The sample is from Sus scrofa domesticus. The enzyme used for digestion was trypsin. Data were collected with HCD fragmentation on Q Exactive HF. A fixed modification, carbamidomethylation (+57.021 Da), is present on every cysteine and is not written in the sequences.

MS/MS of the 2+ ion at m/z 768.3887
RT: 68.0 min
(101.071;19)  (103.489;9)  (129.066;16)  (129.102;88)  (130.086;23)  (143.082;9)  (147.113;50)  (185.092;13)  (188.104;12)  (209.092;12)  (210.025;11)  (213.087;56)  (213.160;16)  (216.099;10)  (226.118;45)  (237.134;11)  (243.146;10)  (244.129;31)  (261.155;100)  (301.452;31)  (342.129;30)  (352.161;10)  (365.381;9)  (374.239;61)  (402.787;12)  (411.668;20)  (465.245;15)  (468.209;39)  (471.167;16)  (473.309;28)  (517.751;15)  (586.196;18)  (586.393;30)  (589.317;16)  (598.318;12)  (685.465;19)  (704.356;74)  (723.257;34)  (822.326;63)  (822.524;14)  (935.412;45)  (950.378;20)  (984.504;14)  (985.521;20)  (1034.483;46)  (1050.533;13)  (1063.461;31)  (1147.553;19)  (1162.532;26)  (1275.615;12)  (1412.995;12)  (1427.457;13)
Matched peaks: a2 101.071, b2 129.066, y1-H2O 129.102, y1-NH3 130.086, y1 147.113, internal PD-CO 185.092, internal PD 213.087, internal VL 213.160, b3 226.118, internal HV 237.134, y2-H2O 243.146, y2-NH3 244.129, y2 261.155, internal PDE 342.129, internal DHV 352.161, y3 374.239, internal DHVL 465.245, y4 473.309, internal PDEED 586.196, y5 586.393, y10-H2O^2+ 589.317, y10^2+ 598.318, y6 685.465, y12^2+ 704.356, internal PDEEDH 723.257, y7 822.524, b9 950.378, b10 1063.461, b11 1162.532, b12 1275.615
Peptide: GAPDEEDHVLVLNK
Probability: 99%
Next best: none
Chemical formula: C66H106N18O24
Intensity explained: 67%
Bond coverage: 10 of 13
Observed mass: 1534.763 Da
Termini: one end was not made by the enzyme
Residues whose order the peaks leave open: G1-A2, E5-D7